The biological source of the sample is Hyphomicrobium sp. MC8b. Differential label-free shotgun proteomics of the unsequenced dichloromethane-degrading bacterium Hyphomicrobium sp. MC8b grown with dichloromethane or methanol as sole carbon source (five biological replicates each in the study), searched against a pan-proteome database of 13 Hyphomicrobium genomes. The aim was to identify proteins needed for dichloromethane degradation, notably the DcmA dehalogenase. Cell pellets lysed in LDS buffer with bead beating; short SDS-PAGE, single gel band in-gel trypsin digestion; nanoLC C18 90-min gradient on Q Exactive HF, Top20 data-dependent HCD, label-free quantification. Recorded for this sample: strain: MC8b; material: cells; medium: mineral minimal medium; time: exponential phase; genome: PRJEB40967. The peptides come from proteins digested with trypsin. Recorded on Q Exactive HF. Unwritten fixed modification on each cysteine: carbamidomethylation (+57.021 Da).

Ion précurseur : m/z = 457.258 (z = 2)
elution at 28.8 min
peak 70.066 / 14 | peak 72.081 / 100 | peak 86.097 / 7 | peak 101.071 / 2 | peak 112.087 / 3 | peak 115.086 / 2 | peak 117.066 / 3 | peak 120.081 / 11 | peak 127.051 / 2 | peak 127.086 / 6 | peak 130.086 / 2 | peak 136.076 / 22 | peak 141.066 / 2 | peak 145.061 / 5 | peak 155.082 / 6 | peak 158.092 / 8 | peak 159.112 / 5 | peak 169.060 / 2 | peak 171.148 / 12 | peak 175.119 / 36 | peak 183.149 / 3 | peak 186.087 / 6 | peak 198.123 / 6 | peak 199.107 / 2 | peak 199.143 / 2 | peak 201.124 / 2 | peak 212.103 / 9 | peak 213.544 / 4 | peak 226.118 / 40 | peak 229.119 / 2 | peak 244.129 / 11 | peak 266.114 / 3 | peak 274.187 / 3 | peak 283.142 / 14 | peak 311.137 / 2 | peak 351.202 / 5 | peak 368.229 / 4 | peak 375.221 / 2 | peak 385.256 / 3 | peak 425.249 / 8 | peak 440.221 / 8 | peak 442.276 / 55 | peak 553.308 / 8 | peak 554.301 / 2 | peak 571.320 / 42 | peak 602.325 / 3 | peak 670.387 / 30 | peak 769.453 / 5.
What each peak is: 175.119 is y1 +R | 385.256 is y3 +PI | 442.276 is y4 +G | 571.320 is y5 +E | 670.387 is y6 +V | 769.453 is y7 +V | 145.061 is b2 +GS | 244.129 is b3 +V | 158.092 is y1-NH3 | 368.229 is y3-NH3 | 425.249 is y4-NH3 | 553.308 is y5-H2O | 127.051 is b2-H2O | 226.118 is b3-H2O | 117.066 is a2 | 127.086 is internal GP-CO | 155.082 is internal GP | 171.148 is internal VV-CO | 199.143 is internal VV | 201.124 is internal VE-CO | 229.119 is internal VE | 70.066 is imm. P | 72.081 is imm. V | 86.097 is imm. L/I | 112.087 is imm. R-NH3
Putative peptide: GSVVEGPIR
Confidence in the match: high
Chemical formula: C39H68N12O13 | Theoretical neutral mass: 912.5029 Da | Cleavages seen: 6 of 8 | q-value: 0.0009